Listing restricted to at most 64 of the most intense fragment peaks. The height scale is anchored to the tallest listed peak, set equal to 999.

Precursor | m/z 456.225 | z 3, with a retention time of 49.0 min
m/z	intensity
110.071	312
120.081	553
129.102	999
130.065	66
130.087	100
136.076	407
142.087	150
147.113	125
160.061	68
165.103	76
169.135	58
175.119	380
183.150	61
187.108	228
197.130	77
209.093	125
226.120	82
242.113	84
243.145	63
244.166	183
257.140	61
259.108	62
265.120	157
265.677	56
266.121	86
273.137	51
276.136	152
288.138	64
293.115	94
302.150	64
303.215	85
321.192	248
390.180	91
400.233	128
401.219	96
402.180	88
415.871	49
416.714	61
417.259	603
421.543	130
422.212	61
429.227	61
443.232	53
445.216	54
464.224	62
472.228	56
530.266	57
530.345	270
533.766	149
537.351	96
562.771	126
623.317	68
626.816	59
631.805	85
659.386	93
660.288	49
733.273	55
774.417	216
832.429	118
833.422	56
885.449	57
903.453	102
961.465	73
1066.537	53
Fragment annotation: y1 +R = 175.119 | y2 +K = 303.215 | y3 +N = 417.259 | y4 +I = 530.345 | y4(2+) = 265.677 | y5 +E = 659.386 | y6 +D = 774.417 | y7 +E = 903.453 | y8 +Y = 1066.537 | y8(2+) = 533.766 | y9(2+) +K[+58.0055] = 626.816 | b3 +NK[+58.0055]Y = 464.224 | y3-NH3 = 400.233 | y5-H2O(2+) = 321.192 | y7-H2O = 885.449 | y7-H2O(2+) = 443.232 | Imm-Y = 136.076
Best hit: NK[+58.0055]YEDEINKR
How sure: tentative
Other contenders: none

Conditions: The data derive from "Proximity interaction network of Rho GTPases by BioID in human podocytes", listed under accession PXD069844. The sample was sourced from Homo sapiens. Experimental condition: material: immortalized podocytes, streptavidin pulldown; treatment: BioID bait Rac1; genotype: wild type. The digest was prepared with trypsin. Measurements were performed with Orbitrap Fusion as the instrument.